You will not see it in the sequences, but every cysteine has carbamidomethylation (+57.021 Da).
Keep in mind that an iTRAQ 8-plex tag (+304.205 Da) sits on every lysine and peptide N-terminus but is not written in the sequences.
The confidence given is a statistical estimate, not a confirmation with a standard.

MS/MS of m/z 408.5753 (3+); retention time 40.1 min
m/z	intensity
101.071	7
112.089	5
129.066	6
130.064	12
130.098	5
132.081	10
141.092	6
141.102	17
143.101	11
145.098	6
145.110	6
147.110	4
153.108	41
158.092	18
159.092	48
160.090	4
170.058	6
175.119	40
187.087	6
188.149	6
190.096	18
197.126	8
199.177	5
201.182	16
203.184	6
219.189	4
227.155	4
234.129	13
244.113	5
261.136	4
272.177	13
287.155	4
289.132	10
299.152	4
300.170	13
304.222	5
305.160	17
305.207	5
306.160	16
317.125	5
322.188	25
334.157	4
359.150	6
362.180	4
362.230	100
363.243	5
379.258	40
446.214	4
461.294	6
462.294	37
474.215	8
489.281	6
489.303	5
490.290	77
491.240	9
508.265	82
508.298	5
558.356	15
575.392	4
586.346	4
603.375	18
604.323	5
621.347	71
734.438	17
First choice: GQILWFR (prob. 0.99)
Modifications: only the fixed ones | Monoisotopic mass: 1222.7129 Da | Matched intensity: 62% | Bonds covered: 6 of 6 | Precursor neutral mass: 1222.704 Da
Matched peaks:
Q immonium 101.071
y1-NH3 158.092
W immonium 159.092
y1 175.119
internal LW-CO 272.177
internal LW 300.170
y2-NH3 305.160
internal WF-CO 306.160
y2 322.188
internal WF 334.157
b1 362.230
a2 462.294
b2 490.290
y3-NH3 491.240
y3 508.265
b3-NH3 586.346
b3 603.375
y4-NH3 604.323
y4 621.347
y5 734.438

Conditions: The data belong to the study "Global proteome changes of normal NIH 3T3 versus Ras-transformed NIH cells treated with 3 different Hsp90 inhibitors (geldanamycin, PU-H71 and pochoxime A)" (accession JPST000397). The sample analysed here came from Mus musculus. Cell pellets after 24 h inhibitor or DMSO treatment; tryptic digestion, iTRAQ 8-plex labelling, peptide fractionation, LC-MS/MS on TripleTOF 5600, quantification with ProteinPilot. Sample conditions: material: cultured fibroblast cells; time: 24 h treatment; medium: DMEM with 10% fetal bovine serum; mixed in run: normal NIH-3T3 and Ras-transformed NIH-3T3 cells treated with vehicle (DMSO), geldanamycin, PU-H71 or pochoxime A. The proteins were cleaved with trypsin. Measurements were performed with TripleTOF 5600 as the instrument.